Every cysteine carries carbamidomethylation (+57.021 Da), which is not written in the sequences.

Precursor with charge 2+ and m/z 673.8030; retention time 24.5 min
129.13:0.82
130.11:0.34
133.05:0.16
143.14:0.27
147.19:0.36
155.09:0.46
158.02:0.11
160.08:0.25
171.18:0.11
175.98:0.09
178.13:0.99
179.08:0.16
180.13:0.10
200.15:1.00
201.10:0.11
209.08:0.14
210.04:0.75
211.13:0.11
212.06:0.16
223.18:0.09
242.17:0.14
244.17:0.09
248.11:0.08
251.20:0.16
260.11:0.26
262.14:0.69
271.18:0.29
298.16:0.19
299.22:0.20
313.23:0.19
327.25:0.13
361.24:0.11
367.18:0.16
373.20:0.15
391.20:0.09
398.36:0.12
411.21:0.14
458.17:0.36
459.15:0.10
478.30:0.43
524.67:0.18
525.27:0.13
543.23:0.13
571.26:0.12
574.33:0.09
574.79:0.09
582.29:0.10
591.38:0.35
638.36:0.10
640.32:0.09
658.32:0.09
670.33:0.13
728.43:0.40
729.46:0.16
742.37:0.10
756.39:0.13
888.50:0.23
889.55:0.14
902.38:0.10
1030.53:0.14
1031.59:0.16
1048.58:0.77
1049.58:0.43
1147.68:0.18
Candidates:
#1 AGAVCCHLSEDK | 0.90
Modified residues: only the fixed ones | Calculated monoisotopic mass: 1345.5755 Da | Share of listed intensity explained: 48% | Cleavages seen: 11 of 11 | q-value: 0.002 | Measured neutral mass: 1345.591 Da | Order taken from the database: none
Peak identities: 129.13 b2, 147.19 y1, 200.15 b3, 244.17 y2-H2O, 262.14 y2, 271.18 a4, 299.22 b4, 373.20 y3-H2O, 391.20 y3, 478.30 y4, 574.33 y5-NH3 or y9++, 591.38 y5, 638.36 y11++, 728.43 y6, 729.46 y6 isotope, 756.39 b7, 888.50 y7, 889.55 y7 isotope, 1030.53 y8-H2O, 1048.58 y8, 1049.58 y8 isotope, 1147.68 y9

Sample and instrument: Enzymatic digestion was performed using trypsin. Spectra were acquired by HCD fragmentation. Low-resolution MS/MS; allow 0.5 m/z on fragment masses.